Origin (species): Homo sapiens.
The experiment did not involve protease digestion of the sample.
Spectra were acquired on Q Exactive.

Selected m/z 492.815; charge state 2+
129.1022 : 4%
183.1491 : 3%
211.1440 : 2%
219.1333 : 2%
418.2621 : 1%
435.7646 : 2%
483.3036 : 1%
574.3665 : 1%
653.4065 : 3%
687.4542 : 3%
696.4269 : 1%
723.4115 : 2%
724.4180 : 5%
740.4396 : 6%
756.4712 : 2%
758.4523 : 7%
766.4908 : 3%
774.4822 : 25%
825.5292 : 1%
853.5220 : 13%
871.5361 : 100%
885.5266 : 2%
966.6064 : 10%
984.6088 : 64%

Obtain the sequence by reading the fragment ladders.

The precursor, m/z 492.815 with charge state 2+, has neutral mass 983.615 Da.

Take water plus a proton (19.018) as the start and read the y series from the C-terminus:
y2 219.1333: +200.1155 = maybe L/I + S, or T + V; order not shown
y4 418.2621: +199.1288 = maybe A + K; order not shown
y5 574.3665: +156.1044 = R
y6 687.4542: +113.0877 = L/I
y7 774.4822: +87.0280 = S
y8 871.5361: +97.0539 = P
Beyond the last y ion, up to the whole peptide (MH+): 113.09 = L/I

The b series goes from the N-terminus, and its starting value is a proton (1.007):
b2 211.1440: +210.1367 = maybe L/I + P; order not shown
b? 766.4908: +555.3468 = a stretch of undetermined residues
b? 853.5220: +87.0312 = S
Gap from the last b ion to MH+ - H2O: 113.09 = L/I

So far the sequence reads LPSLR<gap 199.1288>SL, with masses in place of the unread parts. Leu and Ile weigh the same, so both are written L.

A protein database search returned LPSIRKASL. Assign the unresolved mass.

199.1288: KA, 199.132 by calculation
The peptide's calculated mass is 983.613 Da.

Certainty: 0.99
Fragment assignments:
871.5361  y8
774.4822  y7
853.5220  b8
183.1491  a2
653.4065  int(PSIRKA)
766.4908  b7
687.4542  y6
756.4712  y7-H2O
211.1440  b2
219.1333  y2
825.5292  a8
574.3665  y5
418.2621  y4